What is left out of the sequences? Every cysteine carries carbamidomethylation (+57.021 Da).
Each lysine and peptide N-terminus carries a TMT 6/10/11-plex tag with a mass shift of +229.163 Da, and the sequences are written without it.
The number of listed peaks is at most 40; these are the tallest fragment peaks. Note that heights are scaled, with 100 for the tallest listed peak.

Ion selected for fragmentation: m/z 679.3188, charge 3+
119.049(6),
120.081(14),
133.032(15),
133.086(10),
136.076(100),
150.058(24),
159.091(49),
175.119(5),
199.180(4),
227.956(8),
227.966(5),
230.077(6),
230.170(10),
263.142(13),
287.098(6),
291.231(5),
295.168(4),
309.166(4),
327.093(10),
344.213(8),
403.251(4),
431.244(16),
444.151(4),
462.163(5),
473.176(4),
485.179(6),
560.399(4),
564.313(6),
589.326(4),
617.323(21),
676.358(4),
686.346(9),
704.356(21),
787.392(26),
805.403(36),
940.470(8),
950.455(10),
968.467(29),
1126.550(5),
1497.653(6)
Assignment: NSWSTYWGNDGYILM
Conf.: confident, 99%
Elemental formula: C91[13C]4H131N20[15N]O27S
Calculated monoisotopic mass: 2034.9349 Da
Error: -0.1 ppm
Intensity explained: 77%
Backbone bonds with an ion: 9 of 14
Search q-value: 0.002
From protein: 26-29kD-proteinase (CtsK1, Q9V3U6)
Residues: 517-531
Organism: Drosophila melanogaster
Order taken from the database: W7-G11, Y12-I13
Ion assignments:
136.076 → imm(Y)
159.091 → imm(W)
805.403 → b(5)
968.467 → b(6)
787.392 → b(5)-H2O
150.058 → y(1)
617.323 → b(3)
704.356 → b(4)
431.244 → b(2)
263.142 → y(2)
950.455 → b(6)-H2O
230.170 → cleaved tag
686.346 → b(4)-H2O
940.470 → a(6)
344.213 → b(1)
1497.653 → b(11)
230.077 → int(ND)
287.098 → int(GND)
473.176 → int(WGND)
589.326 → a(3)
676.358 → a(4)
403.251 → a(2)

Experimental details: Sample organism: Drosophila melanogaster. Recorded for this sample: material: embryos; time: 18-24 h after egg laying; extract: anti-HA immunoprecipitation; mixed conditions: BRWD3-HA IP and Oregon-R control IP, 3 replicates each. The digest was prepared with trypsin. Mass spectrometer Orbitrap Fusion, fragmentation HCD.